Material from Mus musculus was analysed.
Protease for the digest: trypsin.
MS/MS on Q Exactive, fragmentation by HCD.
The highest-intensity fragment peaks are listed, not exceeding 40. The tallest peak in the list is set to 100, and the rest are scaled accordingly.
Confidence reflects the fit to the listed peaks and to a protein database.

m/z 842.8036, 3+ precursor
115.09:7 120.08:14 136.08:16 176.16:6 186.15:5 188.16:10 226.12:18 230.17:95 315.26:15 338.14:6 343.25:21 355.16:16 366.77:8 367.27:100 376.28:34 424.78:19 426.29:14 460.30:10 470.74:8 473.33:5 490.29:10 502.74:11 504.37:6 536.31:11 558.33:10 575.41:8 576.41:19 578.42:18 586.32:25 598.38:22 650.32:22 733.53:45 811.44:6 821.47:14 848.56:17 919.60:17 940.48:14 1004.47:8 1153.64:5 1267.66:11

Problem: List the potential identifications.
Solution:
1. (+229.16)-LM(+15.99)C(+57.02)PQEIVDYIADK(+229.16)K(+229.16) (0.99)

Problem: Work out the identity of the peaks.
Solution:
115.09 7 ?
120.08 14 ?
136.08 16 Y immonium
176.16 6 ?
186.15 5 ?
188.16 10 ?
226.12 18 PQ internal
230.17 95 whole tag
315.26 15 a1
338.14 6 ?
343.25 21 b1
355.16 16 PQE internal
366.77 8 ?
367.27 100 y2^2
376.28 34 y1
424.78 19 y3^2
426.29 14 b2-CH4SO
460.30 10 y4^2
470.74 8 ?
473.33 5 ?
490.29 10 b2
502.74 11 ?
504.37 6 ?
536.31 11 ?
558.33 10 ?
575.41 8 ?
576.41 19 ?
578.42 18 ?
586.32 25 b3-CH4SO
598.38 22 y6^2
650.32 22 b3
733.53 45 y2
811.44 6 b5-CH4SO
821.47 14 p-CH4SO^3
848.56 17 y3
919.60 17 y4
940.48 14 b6-CH4SO
1004.47 8 b6
1153.64 5 ?
1267.66 11 b9-CH4SO

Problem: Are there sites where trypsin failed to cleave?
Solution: 1, after K14.

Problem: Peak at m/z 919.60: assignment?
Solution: m/z 919.60 is y4: the last 4 residues (ADKK), charge 1+.

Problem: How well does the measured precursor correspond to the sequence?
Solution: Expected m/z 842.8020; deviation +1.9 ppm.